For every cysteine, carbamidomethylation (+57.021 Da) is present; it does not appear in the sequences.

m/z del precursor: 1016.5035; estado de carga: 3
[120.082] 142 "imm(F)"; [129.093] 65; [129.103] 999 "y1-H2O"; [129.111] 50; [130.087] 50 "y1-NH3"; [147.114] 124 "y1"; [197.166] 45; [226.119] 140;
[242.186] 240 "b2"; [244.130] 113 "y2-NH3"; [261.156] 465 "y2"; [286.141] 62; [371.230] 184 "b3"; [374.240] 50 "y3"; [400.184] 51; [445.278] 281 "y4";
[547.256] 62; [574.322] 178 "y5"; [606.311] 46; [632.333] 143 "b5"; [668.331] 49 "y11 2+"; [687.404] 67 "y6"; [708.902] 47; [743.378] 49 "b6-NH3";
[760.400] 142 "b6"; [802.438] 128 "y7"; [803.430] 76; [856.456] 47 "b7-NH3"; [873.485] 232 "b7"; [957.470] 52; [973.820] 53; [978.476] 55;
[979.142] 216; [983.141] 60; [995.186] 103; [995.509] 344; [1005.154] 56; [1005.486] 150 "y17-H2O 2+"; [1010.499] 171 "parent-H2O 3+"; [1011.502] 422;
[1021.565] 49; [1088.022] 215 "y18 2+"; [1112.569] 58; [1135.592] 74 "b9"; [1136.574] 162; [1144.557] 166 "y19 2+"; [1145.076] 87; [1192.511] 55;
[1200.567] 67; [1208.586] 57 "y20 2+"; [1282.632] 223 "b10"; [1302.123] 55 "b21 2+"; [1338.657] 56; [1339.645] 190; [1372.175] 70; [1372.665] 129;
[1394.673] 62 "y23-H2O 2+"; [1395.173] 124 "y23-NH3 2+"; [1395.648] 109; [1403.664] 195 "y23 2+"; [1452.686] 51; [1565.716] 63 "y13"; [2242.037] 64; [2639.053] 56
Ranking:
1) IKENFQIFDFSLTEEEM(ox)KDIEALNK, 99%
Monoisotopic mass: 3046.4845 Da
Species: Homo sapiens

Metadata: Source organism: Homo sapiens. Peptides were generated by digestion with trypsin. Fragmentation used: HCD.